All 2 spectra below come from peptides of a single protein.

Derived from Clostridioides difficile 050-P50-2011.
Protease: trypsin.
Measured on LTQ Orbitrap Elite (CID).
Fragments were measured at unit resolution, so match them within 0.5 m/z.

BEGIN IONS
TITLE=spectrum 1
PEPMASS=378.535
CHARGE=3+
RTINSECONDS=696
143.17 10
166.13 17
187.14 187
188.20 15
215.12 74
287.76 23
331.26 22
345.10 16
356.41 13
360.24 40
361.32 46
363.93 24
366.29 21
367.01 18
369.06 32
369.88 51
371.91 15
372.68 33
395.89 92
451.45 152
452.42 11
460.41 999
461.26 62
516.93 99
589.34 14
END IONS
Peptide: TLESEKDRR (99%)
Marked peaks:
- 460.41: y7^2
- 187.14: a2
- 451.45: y7-H2O^2
- 516.93: y8^2
- 395.89: y6^2
- 215.12: b2
- 372.68: precursor-H2O^3
- 287.76: y4^2
- 331.26: y2

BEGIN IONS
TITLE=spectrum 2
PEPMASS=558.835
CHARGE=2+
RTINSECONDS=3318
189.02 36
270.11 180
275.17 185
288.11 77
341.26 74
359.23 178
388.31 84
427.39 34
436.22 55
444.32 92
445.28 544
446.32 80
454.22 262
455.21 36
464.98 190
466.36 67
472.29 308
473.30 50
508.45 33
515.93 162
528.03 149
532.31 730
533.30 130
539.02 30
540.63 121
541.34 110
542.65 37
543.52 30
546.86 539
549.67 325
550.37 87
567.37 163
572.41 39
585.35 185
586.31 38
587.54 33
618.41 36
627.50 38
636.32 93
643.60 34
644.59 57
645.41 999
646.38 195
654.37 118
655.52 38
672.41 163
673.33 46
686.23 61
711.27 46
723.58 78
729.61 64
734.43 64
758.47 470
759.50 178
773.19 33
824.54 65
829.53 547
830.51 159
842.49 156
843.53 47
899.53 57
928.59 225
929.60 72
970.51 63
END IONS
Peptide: TSVAILSGLGAK (99%)
Marked peaks:
- 645.41: y7
- 532.31: y6
- 829.53: y9
- 445.28: y5
- 758.47: y8
- 549.67: precursor-H2O^2
- 472.29: b5
- 454.22: b5-H2O
- 928.59: y10
- 646.38: y7 iso1
- 464.98: y10^2
- 275.17: y3
- 585.35: b6
- 270.11: b3-H2O
- 759.50: y8 iso1
- 359.23: b4
- 672.41: b7
- 567.37: b6-H2O
- 830.51: y9 iso1
- 842.49: b9
- 533.30: y6 iso1
- 654.37: b7-H2O
- 444.32: a5
- 388.31: y4
- 446.32: y5 iso1
- 288.11: b3
- 341.26: b4-H2O
- 929.60: y10 iso1
- 824.54: b9-H2O
- 970.51: b11
- 899.53: b10
- 473.30: b5 iso1
- 843.53: b9 iso1
- 673.33: b7 iso1
- 655.52: b7-H2O iso1
- 586.31: b6 iso1
- 189.02: b2
- 508.45: y11^2

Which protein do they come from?
Ferrous iron transport protein B (feoB2, Q180B7).

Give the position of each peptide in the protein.
TLESEKDRR (338-346), TSVAILSGLGAK (492-503).

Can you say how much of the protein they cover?
21/648 residues (3%).